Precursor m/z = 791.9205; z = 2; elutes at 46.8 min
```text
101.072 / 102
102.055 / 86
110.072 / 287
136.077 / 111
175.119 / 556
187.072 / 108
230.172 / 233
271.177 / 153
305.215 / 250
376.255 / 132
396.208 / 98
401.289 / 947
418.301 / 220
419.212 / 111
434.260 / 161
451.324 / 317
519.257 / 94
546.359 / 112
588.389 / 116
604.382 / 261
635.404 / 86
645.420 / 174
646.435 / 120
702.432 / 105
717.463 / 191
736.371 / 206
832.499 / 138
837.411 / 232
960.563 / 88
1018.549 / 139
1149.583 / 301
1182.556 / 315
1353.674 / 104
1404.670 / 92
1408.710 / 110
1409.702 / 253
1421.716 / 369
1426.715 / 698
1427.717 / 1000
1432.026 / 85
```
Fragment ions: [(175.12, "y1 +R"), (401.29, "y3 +II"), (1018.55, "y9"), (1149.58, "y10 +M"), (434.26, "b1 +(tmtpro)-E"), (736.37, "b4 +MGN"), (837.41, "b5 +T"), (1182.56, "b8 +VMD"), (1408.71, "b10 +II"), (271.18, "y2-NH3"), (102.06, "immonium E"), (305.22, "tag ion")]
Rank 1: (tmtpro)-EMGNTVMDIIR
Probability: 99%
PTMs: a TMTpro tag on the N-terminus
Calculated monoisotopic mass: 1581.8179 Da
Mass error: +5.4 ppm
Share of listed intensity explained: 37%
Protein match: CD82 antigen (Cd82, P40237)
Position in protein: 116-126
Precursor neutral mass: 1581.826 Da
Stretches of unproven order: G3-N4, V6-D8

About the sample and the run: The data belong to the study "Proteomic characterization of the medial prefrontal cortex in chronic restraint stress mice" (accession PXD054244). The sample is from Mus musculus. Sample details: material: medial prefrontal cortex. The proteins had been digested by trypsin. The data come from Orbitrap Fusion Lumos.